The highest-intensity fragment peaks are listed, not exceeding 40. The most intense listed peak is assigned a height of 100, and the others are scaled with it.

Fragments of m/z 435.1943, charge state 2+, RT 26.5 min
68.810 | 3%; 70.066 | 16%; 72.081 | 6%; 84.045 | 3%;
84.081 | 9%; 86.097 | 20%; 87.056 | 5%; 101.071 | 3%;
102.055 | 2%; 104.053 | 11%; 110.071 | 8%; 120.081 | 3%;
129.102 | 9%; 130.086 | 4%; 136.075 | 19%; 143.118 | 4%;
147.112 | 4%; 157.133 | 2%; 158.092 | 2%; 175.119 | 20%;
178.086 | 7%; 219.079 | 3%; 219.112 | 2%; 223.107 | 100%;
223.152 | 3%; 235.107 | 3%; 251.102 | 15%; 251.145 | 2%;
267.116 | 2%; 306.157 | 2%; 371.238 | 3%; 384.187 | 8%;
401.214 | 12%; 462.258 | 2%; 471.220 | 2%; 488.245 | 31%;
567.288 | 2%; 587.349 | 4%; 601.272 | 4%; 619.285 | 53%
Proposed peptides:
1. SYMSPER | 0.99
Mods: none
Elemental formula: C36H56N10O13S
Monoisotopic mass: 868.3749 Da
Precursor mass error: -1.0 ppm
Bonds covered: 4 of 6
Stretches of unproven order: S1-Y2, P5-E6
Annotated peaks:
m/z 70.066: imm P
m/z 84.045: imm E-H2O
m/z 102.055: imm E
m/z 104.053: imm M
m/z 136.075: imm Y
m/z 158.092: y1-NH3
m/z 175.119: y1
m/z 219.079: internal MS
m/z 223.107: a2
m/z 251.102: b2
m/z 384.187: y3-NH3
m/z 401.214: y3
m/z 471.220: y4-NH3
m/z 488.245: y4
m/z 601.272: y5-H2O
m/z 619.285: y5

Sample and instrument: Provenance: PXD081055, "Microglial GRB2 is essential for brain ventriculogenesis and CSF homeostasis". The sample was obtained from Mus musculus. The sample: material: whole brain; genotype: wild type (Grb2 fl/fl control). Enzyme: trypsin. Which instrument and fragmentation? Q Exactive Plus and HCD.